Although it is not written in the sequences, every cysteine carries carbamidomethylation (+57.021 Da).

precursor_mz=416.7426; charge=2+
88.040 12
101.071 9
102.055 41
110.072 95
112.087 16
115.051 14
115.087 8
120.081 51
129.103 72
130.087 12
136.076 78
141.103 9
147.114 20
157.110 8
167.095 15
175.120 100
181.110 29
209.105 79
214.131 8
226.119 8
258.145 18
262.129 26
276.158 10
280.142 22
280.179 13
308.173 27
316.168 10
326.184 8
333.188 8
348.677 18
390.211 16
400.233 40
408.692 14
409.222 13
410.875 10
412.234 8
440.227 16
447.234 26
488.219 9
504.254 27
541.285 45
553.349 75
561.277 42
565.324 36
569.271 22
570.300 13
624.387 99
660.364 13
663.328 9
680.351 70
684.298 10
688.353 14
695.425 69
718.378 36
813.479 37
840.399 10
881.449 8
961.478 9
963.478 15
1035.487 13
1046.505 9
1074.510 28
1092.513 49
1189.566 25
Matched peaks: y1 (175.12), y5 (553.35), y6 (624.39), y7 (695.43), b2 (209.11), b3 (280.14), y1-H2O (157.11), y3-NH3 (326.18), b3-H2O (262.13), a2 (181.11), imm H (110.07), imm R-NH3 (112.09)
Top hit: HAAPLPAR
Match probability: 0.98
Chemical formula: C37H61N13O9 | Mass error: -1.0 ppm | Intensity explained: 35% | Bonds covered: 4 of 7 | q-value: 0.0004 | Source protein: Tumor protein p53-inducible nuclear protein 2 (TP53INP2, Q8IXH6) | Position in protein: 152-159 | Taxon: Homo sapiens | Precursor neutral mass: 831.471 Da

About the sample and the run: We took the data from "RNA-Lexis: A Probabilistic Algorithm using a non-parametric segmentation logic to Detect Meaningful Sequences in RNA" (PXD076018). The specimen is from Homo sapiens. Peptides were produced with trypsin as the protease. The data come from Orbitrap Exploris 480. These are deconvoluted peaks, so an ion of higher charge, the precursor included, can appear at its 1+ m/z.